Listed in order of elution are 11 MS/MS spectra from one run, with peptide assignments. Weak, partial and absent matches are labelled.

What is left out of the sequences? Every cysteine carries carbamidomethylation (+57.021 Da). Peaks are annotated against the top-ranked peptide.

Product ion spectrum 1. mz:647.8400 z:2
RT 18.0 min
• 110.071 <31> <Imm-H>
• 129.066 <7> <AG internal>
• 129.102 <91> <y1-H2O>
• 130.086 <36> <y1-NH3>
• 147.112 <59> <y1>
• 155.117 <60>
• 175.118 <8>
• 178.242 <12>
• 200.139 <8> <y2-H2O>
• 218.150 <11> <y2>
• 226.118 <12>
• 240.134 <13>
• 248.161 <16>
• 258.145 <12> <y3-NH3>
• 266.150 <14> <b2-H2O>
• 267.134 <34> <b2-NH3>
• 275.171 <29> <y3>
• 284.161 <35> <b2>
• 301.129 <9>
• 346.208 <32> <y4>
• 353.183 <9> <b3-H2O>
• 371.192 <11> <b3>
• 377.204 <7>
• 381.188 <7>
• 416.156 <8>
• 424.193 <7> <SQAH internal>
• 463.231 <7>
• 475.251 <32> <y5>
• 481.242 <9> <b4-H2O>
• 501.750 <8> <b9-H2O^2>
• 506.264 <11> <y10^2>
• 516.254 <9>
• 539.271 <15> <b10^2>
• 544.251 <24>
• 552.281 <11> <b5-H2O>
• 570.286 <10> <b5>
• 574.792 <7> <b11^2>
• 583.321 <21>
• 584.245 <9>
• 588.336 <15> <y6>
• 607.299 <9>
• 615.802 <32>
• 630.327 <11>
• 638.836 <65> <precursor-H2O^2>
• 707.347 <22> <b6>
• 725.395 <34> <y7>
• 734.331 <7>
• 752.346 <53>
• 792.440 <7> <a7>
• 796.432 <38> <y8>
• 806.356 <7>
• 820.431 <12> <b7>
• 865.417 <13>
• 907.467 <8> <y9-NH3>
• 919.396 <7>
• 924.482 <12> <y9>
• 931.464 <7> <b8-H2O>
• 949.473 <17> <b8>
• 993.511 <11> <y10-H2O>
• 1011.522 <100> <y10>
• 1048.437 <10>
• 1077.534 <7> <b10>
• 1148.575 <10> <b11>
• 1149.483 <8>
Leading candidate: (+26)-EKSQAHIEAGAK (medium, 75%)

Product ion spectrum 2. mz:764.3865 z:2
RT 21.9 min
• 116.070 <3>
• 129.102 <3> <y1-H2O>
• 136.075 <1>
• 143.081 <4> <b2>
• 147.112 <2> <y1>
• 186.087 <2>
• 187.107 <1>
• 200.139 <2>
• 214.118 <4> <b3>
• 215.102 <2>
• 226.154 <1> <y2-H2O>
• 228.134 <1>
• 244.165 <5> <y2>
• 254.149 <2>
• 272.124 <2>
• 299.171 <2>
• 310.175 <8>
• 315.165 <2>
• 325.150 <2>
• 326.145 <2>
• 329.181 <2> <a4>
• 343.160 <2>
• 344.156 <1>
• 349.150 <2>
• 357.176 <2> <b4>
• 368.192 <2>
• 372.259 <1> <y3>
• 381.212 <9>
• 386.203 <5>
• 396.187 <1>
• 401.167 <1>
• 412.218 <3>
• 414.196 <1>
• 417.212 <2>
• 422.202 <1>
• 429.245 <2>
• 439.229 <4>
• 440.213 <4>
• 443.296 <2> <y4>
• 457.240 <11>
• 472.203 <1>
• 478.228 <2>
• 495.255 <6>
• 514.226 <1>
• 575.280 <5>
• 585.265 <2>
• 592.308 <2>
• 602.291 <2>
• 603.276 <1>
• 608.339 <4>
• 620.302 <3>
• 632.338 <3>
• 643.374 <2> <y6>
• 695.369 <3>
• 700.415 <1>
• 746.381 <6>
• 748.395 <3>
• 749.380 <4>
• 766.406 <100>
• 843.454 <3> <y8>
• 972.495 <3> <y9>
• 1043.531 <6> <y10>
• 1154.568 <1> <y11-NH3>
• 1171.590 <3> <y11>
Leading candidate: AAAE(me)QAEEAAEAKPK (low, 40%)

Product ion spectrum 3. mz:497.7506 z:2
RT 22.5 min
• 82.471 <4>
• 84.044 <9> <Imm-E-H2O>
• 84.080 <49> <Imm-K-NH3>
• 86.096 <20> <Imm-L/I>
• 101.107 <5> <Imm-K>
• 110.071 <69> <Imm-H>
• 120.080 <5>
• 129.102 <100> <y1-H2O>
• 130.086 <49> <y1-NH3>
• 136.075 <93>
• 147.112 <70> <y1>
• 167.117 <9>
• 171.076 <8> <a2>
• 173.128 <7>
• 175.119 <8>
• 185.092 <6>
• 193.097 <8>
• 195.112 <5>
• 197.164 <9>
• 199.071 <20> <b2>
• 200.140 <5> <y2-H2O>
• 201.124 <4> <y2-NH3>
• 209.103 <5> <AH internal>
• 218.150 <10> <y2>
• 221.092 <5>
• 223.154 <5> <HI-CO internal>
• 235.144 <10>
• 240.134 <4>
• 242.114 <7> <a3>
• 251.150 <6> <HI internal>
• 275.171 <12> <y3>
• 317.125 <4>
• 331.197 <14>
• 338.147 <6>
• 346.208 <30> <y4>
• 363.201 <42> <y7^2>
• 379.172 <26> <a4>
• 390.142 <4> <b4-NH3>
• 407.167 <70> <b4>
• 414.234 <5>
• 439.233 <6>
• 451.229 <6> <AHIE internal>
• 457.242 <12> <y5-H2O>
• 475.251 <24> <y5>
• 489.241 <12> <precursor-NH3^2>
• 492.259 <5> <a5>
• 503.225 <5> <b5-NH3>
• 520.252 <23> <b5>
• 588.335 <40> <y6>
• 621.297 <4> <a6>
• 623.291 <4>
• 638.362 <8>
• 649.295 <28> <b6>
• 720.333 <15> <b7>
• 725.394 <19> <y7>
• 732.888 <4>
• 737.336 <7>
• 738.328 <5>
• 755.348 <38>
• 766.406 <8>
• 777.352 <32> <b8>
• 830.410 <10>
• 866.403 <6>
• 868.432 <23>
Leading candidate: SQ(-nh3)AHIEAGAK (medium, 70%)

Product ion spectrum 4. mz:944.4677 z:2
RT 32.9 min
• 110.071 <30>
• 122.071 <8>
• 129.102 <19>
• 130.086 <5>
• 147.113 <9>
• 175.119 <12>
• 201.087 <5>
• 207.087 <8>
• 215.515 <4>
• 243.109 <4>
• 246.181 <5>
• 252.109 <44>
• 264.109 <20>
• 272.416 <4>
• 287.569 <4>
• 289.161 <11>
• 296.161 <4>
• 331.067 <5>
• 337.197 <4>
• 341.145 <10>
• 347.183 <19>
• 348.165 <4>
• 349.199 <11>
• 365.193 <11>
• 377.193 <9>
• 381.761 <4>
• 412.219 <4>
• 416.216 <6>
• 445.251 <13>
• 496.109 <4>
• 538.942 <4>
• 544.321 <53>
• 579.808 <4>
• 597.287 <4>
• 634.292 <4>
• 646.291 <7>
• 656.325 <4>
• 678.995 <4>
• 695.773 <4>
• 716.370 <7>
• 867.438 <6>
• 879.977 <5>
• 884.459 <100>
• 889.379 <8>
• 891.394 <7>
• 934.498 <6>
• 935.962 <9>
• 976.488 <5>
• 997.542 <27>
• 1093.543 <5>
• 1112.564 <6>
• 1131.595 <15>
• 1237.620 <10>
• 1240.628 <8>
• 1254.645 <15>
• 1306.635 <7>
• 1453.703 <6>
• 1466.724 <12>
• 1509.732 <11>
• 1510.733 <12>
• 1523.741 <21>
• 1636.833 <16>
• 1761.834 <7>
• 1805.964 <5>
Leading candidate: no confident match

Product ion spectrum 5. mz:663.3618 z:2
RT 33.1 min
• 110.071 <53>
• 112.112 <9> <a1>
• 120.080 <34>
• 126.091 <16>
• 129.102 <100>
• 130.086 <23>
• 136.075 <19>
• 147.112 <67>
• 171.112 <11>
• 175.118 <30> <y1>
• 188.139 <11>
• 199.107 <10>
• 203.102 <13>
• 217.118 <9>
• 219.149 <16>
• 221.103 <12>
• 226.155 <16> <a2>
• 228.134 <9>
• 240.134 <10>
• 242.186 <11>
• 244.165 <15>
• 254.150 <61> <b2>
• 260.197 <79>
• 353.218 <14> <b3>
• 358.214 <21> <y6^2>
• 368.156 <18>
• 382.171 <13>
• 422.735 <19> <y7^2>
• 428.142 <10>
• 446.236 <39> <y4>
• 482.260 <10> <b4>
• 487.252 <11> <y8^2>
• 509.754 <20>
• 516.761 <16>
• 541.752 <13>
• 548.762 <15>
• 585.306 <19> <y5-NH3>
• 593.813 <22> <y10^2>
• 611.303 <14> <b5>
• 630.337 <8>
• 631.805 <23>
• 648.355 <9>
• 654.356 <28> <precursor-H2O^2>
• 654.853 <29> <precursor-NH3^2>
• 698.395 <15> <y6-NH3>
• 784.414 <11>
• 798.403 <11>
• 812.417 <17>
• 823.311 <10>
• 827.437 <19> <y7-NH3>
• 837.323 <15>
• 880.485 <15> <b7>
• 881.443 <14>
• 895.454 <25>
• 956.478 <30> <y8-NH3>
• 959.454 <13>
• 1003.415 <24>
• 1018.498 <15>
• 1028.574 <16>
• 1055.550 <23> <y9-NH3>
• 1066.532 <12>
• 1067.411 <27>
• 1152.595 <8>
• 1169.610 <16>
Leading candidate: (+26)-LNVEEIRPSSR (fairly high, 90%)
Mods: an acetaldehyde adduct on the N-terminus | Precursor error: -0.7 ppm

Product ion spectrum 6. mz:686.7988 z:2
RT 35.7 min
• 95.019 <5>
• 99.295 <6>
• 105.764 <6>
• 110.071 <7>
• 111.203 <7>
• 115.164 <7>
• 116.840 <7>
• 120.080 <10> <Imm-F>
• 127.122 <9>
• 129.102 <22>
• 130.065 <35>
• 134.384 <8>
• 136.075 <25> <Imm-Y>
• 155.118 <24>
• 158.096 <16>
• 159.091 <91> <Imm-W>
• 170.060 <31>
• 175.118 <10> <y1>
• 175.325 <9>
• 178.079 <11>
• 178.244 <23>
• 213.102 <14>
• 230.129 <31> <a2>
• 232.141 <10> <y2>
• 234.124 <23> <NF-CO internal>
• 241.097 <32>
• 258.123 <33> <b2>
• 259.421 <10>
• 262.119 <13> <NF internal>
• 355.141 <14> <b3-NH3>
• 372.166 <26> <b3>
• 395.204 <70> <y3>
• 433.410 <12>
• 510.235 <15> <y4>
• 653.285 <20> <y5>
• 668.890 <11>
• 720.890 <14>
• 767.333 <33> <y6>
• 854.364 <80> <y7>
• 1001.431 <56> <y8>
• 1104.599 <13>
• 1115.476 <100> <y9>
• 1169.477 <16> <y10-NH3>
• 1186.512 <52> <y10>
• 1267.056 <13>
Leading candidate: WANFSNE(me)DYGR (fairly high, 90%)
Mods: methylation on E7 | Precursor error: -1.0 ppm

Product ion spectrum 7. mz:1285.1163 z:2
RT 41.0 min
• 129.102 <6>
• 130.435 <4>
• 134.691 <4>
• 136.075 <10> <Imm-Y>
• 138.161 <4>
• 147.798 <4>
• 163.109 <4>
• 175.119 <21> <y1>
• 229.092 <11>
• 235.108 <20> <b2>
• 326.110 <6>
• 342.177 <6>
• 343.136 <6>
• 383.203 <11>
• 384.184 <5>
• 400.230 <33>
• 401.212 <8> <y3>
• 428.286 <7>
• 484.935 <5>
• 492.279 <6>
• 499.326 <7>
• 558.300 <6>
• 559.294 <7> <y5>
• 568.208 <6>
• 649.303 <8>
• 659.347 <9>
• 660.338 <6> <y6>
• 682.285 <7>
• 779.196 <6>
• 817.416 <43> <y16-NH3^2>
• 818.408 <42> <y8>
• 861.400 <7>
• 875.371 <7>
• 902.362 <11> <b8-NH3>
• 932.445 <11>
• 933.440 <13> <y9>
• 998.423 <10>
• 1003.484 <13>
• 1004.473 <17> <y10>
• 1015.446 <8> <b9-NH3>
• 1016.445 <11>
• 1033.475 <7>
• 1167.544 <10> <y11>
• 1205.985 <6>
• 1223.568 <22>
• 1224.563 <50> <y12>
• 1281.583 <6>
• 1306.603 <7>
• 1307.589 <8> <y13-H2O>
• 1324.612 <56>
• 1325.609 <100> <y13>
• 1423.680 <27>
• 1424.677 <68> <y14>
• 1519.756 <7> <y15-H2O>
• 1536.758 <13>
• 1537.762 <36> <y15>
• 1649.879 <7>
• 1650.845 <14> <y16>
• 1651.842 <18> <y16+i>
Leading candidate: YAVENNNNLLVTGYADSATGTPQ(deam)R (medium, 70%)

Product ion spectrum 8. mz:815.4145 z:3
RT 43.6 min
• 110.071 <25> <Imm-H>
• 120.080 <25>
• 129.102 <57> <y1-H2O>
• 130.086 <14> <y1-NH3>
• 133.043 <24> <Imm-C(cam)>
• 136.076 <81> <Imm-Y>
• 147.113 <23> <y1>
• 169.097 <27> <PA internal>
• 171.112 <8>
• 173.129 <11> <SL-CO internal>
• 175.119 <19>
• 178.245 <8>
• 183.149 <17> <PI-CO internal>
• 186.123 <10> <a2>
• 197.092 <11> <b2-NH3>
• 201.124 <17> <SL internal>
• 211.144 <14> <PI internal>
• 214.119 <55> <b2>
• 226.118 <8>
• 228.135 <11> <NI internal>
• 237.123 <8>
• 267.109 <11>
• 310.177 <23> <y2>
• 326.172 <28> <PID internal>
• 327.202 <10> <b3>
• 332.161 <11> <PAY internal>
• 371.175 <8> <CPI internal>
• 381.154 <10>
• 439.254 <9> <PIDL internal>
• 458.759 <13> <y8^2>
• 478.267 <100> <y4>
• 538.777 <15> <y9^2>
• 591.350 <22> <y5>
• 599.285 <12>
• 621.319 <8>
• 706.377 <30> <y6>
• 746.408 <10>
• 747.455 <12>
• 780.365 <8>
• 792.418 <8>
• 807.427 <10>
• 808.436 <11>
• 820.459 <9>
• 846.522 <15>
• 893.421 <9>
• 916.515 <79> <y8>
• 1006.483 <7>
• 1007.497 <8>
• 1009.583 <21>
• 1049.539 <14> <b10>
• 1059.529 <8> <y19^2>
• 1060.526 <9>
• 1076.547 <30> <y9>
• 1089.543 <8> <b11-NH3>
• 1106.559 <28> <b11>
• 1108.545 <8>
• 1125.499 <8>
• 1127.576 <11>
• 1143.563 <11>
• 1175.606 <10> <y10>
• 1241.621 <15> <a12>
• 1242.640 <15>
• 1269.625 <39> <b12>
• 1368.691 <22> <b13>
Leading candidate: VNIE(me)SLHGGQGYVCPIDLPAYK (fairly high, 85%)
Mods: methylation on E4 | Precursor error: +0.4 ppm

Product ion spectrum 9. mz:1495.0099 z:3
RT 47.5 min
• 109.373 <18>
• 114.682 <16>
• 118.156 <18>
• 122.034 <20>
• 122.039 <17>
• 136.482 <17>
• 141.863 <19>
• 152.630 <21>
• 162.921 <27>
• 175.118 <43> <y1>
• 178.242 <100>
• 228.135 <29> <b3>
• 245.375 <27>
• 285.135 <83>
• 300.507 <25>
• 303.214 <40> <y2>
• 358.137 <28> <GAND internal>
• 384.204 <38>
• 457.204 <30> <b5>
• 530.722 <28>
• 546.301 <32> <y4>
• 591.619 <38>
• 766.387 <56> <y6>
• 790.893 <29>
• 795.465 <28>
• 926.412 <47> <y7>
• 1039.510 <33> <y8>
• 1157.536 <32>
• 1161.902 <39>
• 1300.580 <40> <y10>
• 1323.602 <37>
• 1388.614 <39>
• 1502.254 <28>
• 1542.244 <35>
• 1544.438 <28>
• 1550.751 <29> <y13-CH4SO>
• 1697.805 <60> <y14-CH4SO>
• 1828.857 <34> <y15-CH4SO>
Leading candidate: VGANDSPTSQVDNDNKYWITQGQAMFNLSNM(ox)LCGYNEKR via the M+1 peak (very low, 20%); or VGANDSPTSQVDNDNKYWITQGQAM(ox)FNLSNMLCGYNEKR via the M+1 peak (very low, 20%); or VGANDSPTSQVDNDNKYW(ox)ITQGQAMFNLSNMLCGYNEKR via the M+1 peak (very low, 5%); or VGANDSPTSQVDNDNKYWITQGQAMFNLSN(deam)M(ox)LCGYNEKR (very low, 5%)

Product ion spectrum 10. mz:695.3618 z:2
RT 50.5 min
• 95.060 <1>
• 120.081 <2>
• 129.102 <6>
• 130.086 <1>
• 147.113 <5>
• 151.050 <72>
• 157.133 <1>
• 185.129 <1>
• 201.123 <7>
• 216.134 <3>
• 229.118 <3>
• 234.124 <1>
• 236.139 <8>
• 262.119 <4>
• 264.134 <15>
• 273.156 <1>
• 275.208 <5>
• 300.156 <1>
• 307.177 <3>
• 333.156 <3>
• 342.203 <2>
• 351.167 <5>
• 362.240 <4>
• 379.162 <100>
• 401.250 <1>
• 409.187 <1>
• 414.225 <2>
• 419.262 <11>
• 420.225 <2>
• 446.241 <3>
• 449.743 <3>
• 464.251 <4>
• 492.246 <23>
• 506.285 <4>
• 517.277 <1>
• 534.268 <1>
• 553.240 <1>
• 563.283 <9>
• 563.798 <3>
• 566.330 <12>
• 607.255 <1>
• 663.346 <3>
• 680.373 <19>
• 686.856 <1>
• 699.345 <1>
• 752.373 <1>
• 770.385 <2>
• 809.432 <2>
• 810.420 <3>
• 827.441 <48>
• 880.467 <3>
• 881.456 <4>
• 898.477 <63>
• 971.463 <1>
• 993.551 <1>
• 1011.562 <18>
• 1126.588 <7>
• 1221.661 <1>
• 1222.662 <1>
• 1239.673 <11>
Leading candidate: unidentified

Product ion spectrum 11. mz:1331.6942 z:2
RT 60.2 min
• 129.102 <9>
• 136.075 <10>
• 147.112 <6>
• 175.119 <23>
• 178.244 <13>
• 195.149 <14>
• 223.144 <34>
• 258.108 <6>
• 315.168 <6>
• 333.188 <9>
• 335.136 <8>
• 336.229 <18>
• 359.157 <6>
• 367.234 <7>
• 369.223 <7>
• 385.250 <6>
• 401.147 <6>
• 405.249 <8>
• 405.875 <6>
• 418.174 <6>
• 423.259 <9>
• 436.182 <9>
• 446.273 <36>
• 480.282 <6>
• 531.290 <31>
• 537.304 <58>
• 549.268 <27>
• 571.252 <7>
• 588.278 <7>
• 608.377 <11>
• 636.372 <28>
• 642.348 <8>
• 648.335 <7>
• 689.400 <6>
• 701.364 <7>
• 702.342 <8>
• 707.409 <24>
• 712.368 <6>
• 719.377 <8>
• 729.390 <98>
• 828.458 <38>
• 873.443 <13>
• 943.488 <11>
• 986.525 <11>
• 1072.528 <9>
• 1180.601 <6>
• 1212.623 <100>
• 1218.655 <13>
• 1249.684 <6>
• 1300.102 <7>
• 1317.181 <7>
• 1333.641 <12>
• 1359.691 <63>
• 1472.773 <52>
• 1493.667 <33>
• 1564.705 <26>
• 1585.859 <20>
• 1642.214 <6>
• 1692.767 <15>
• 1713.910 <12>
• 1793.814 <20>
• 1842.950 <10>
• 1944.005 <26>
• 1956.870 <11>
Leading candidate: no reliable match

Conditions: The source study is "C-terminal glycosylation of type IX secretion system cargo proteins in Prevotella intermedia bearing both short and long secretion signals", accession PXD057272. The biological source of the sample is Prevotella intermedia ATCC 25611 = DSM 20706. Anaerobic culture 24 h; membrane, vesicle and culture fluid fractions; partial TFMS deglycosylation; SDS-PAGE into 12 gel segments, in-gel trypsin digestion; nanoLC-MS/MS on Orbitrap Fusion Lumos with FAIMS (-25/-45 V), HCD and targeted CID. Sample details: strain: ATCC 25611; medium: brain-heart infusion and tryptic soy broth with hemin, vitamin K and cysteine; time: 24 h growth. The enzyme used for digestion was trypsin. Instrument: Orbitrap Fusion Lumos.